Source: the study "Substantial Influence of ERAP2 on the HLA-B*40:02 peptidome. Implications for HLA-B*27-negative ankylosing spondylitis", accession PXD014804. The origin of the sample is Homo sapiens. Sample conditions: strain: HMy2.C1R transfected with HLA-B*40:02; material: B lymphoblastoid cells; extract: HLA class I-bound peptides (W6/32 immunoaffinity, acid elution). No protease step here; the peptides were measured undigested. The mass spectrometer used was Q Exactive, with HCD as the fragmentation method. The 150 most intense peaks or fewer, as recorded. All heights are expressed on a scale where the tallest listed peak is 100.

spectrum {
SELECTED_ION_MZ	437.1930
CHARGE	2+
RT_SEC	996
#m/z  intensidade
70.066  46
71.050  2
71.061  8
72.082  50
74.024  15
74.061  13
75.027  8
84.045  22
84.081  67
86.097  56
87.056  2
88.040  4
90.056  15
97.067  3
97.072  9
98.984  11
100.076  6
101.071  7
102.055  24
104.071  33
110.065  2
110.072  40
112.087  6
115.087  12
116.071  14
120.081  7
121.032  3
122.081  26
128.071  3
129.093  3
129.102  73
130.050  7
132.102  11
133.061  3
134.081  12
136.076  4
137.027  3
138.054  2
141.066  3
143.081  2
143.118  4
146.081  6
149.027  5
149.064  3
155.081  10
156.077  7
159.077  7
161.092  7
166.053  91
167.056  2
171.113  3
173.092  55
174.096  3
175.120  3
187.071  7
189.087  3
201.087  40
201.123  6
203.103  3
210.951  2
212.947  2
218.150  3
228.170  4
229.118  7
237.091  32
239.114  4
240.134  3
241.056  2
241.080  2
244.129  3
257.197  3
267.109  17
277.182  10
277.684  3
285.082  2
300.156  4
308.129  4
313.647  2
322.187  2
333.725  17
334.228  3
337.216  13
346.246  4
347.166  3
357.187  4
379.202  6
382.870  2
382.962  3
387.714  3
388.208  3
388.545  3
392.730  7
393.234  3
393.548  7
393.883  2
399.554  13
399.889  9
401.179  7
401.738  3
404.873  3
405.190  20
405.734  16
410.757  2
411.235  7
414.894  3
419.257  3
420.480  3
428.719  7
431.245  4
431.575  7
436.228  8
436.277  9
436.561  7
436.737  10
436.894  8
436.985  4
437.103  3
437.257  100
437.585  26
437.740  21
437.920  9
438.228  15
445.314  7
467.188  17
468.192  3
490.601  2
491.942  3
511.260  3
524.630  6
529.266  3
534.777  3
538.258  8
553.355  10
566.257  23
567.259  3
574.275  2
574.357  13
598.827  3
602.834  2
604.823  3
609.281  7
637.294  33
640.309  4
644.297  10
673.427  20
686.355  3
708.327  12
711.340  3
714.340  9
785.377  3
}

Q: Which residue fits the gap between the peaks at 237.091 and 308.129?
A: The spacing of 71.038 matches alanine (A), whose residue mass is 71.037.

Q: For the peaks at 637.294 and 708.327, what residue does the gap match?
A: The distance between the peaks is 71.033, which fits the residue mass of alanine (A), 71.037.

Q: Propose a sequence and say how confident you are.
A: HEEAVAAM[Oxidation]
Chance of being right: 0.90
Could also be: AEEHVAAM[Oxidation] 0.05
Different peptides fit this precursor.

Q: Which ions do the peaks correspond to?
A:
ion	m/z
y1	166.053
y2	237.091
y3	308.129
b2	267.109
b4	467.188
b5	566.257
b6	637.294
b7	708.327
y2-CH4SO	173.092
y3-CH4SO	244.129
a2	239.114
precursor-CH4SO(2+)	405.190
int EAV	300.156
imm V	72.082
imm E-H2O	84.045
imm E	102.055
imm H	110.072
y1 isotope	167.056
y2-CH4SO isotope	174.096
b4 isotope	468.192
b5 isotope	567.259